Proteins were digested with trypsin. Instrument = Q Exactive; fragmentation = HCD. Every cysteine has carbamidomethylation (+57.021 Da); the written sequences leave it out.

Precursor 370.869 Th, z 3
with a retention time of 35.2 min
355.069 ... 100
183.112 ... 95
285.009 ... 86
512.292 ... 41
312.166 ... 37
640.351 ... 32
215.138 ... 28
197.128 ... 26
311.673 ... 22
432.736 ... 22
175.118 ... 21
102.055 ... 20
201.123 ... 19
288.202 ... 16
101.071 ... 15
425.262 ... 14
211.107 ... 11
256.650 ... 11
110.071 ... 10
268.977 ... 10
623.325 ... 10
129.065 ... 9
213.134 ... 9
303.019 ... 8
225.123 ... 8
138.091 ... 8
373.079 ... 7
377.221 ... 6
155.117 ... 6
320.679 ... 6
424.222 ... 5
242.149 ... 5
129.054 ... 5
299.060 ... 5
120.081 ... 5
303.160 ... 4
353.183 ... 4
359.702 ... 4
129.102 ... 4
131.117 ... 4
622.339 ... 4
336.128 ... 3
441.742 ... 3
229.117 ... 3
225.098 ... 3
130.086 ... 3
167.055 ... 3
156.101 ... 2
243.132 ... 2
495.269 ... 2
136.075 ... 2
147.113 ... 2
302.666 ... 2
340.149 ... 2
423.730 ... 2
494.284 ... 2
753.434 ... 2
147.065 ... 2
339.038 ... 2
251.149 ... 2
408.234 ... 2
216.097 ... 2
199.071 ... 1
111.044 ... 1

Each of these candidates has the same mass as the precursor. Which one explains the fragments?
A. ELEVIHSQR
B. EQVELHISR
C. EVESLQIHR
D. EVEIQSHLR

D

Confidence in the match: firm, 99%
Fragment assignments:
512.292 y4
312.166 y5-NH3++
640.351 y5
215.138 int. EI-CO
311.673 y5-H2O++
432.736 y7-H2O++
175.118 y1
102.055 a1
201.123 a2
288.202 y2
101.071 Q immonium
425.262 y3
211.107 b2-H2O
256.650 y4++
110.071 H immonium
623.325 y5-NH3
213.134 y3++
225.123 int. EI-H2O
377.221 y6++
320.679 y5++
242.149 int. IQ
622.339 y5-H2O
441.742 y7++
229.117 b2
225.098 int. SH
243.132 int. EI
495.269 y4-NH3
340.149 b3-H2O
494.284 y4-H2O
753.434 y6
251.149 int. HL
408.234 y3-NH3
216.097 int. QS